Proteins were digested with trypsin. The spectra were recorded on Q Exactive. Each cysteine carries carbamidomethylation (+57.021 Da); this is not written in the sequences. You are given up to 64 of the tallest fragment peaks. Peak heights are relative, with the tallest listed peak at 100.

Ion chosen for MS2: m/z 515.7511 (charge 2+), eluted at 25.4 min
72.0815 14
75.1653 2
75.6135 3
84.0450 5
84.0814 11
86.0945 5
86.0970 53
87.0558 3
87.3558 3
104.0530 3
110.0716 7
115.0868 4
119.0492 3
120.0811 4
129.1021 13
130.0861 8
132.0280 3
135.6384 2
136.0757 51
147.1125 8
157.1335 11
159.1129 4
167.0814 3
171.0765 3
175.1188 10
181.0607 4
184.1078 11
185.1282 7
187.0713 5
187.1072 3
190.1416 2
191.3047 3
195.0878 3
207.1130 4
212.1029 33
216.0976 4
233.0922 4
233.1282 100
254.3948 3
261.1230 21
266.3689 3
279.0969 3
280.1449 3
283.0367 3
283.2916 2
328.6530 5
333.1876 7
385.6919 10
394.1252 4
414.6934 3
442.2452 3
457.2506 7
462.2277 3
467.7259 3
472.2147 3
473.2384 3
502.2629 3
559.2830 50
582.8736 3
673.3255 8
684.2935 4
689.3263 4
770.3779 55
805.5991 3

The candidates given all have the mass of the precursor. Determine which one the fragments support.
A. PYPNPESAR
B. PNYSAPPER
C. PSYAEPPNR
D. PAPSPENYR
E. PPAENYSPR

A = PYPNPESAR. Counting the matched b and y ions gives 10 for A, 2 for B, 1 for C, 1 for D and 1 for E.

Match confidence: near certain
Annotation:
84.0450 → imm(E-H2O)
87.0558 → imm(N)
136.0757 → imm(Y)
175.1188 → y1
184.1078 → internal PN-CO
212.1029 → internal PN
233.1282 → a2
261.1230 → b2
280.1449 → y5 2+
328.6530 → y6-NH3 2+
333.1876 → y3
385.6919 → y7 2+
462.2277 → y4
472.2147 → b4
559.2830 → y5
673.3255 → y6
770.3779 → y7